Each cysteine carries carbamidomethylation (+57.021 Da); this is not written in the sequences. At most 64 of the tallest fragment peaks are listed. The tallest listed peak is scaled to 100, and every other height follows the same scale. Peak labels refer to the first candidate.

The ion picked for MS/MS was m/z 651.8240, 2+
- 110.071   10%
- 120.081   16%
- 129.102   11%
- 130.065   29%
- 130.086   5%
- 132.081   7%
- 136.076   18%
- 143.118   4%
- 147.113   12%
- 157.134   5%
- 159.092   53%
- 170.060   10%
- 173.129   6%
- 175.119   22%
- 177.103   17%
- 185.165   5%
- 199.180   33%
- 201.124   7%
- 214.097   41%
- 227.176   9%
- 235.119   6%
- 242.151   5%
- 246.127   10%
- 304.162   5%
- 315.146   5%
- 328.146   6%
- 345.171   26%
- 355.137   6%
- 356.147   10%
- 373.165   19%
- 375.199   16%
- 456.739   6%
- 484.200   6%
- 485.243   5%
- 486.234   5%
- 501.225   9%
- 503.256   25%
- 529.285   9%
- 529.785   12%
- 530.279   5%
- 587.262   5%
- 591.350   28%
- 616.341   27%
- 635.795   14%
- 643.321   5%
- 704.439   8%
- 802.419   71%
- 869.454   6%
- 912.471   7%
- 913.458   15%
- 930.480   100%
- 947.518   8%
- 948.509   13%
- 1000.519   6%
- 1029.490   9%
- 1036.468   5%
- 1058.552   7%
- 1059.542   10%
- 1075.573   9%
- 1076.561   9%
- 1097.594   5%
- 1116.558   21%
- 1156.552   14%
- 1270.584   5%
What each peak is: y7 = 930.480 | y6 = 802.419 | immonium W = 159.092 | y5 = 616.341 | a2 = 345.171 | y4 = 503.256 | y1 = 175.119 | y8 = 1116.558 | b2 = 373.165 | y3 = 375.199 | y7-NH3 = 913.458 | b3 = 501.225 | y7-H2O = 912.471 | b3-NH3 = 484.200 | y7-H2O++ = 456.739 | internal-WQ = 315.146 | internal-LQ = 242.151 | y4-NH3 = 486.234 | y4-H2O = 485.243 | y2 = 304.162
ID: WWQWLQAER (99%)
Modifications: none
Chemical formula: C63H83N17O14
Calculated mass: 1301.6305 Da
Error: +2.2 ppm
Share of listed intensity explained: 49%
Bonds covered: 8 of 8
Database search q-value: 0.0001
Residues the ladder does not order: none

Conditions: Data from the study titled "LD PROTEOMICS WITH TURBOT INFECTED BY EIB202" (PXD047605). Sample from Scophthalmus maximus. Conditions of this sample: material: liver lipid droplets; time: 48 hours post-injection; treatment: PBS injection (control). The enzyme used for digestion was trypsin. How were the spectra acquired? On Q Exactive HF, using HCD.